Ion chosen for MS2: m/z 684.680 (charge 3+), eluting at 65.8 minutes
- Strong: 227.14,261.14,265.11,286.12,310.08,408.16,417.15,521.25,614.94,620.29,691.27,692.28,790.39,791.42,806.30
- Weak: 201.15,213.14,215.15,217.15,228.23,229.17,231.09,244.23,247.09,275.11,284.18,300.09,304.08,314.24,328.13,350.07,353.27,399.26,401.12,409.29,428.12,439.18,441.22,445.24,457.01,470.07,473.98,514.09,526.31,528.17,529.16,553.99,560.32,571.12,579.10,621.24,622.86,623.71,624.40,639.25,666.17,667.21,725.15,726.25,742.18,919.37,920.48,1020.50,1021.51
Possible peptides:
1. EYGIDLDPETEVAVLFGGK (very strong)
Theoretical neutral mass: 2051.0099 Da | Explained intensity: 40% | Backbone bonds with an ion: 9 of 18 | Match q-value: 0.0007 | Protein match: L-glutamine--4-(methylsulfanyl)-2-oxobutanoate aminotransferase (mtnE, O31665) | Protein positions: 86-104 | Organism: Bacillus subtilis | Residues the ladder does not order: E1-G3, I4-D7, P8-E9, V12-A13, G17-K19
Fragment assignments: {"y3": 261.14, "y4": 408.16, "y5": 521.25, "y6": 620.29, "y8": 790.39, "y9": 919.37, "y10": 1020.50, "y12^2": 623.71, "b3": 350.07, "b7": 806.30, "y12-H2O^2": 614.94, "b11-H2O^2": 622.86, "a2": 265.11, "b6 or y7": 691.27, "y4 M+1": 409.29, "y6 M+1": 621.24, "y8 M+1": 791.42, "y9 M+1": 920.48}

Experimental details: Taxon: Bacillus subtilis subsp. subtilis NCIB 3610 = ATCC 6051 = DSM 10. Conditions of this sample: strain: NCIB 3610; material: pellicle biofilm cells; time: 32 h. The peptides result from digestion with trypsin. Dissociation method: HCD. Low-resolution MS/MS; allow 0.5 m/z on fragment masses.